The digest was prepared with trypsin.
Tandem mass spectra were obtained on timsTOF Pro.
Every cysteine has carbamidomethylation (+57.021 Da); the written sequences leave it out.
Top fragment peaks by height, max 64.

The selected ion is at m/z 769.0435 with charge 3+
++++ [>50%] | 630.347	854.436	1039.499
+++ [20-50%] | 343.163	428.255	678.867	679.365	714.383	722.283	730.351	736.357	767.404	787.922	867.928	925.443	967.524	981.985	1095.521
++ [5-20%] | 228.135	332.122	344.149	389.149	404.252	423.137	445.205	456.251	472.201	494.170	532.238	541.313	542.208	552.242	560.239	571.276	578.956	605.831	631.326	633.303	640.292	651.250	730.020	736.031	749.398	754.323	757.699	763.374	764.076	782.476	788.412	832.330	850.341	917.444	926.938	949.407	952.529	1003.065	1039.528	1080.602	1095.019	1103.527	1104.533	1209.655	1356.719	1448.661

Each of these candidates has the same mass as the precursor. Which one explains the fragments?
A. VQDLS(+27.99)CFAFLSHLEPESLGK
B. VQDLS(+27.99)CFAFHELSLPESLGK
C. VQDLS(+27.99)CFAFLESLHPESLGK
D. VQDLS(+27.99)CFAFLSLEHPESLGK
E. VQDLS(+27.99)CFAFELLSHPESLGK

E, namely VQDLS(+27.99)CFAFELLSHPESLGK.

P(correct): 0.90
Ion assignments:
404.25 → y4
630.35 → y6
767.40 → y7
854.44 → y8
967.52 → y9
1080.60 → y10
1209.66 → y11
1356.72 → y12
678.87 → y12(2+)
714.38 → y13(2+)
787.92 → y14(2+)
867.93 → y15(2+)
925.44 → y16(2+)
981.99 → y17(2+)
1039.50 → y18(2+)
1103.53 → y19(2+)
228.14 → b2
343.16 → b3
456.25 → b4
571.28 → b5
949.41 → b8
749.40 → y7-H2O
1095.02 → y19-NH3(2+)
763.37 → precursor-NH3(3+)
389.15 → internal LS(+27.99)C
423.14 → internal S(+27.99)CF
494.17 → internal S(+27.99)CFA
1095.52 → y19-NH3(2+) M+1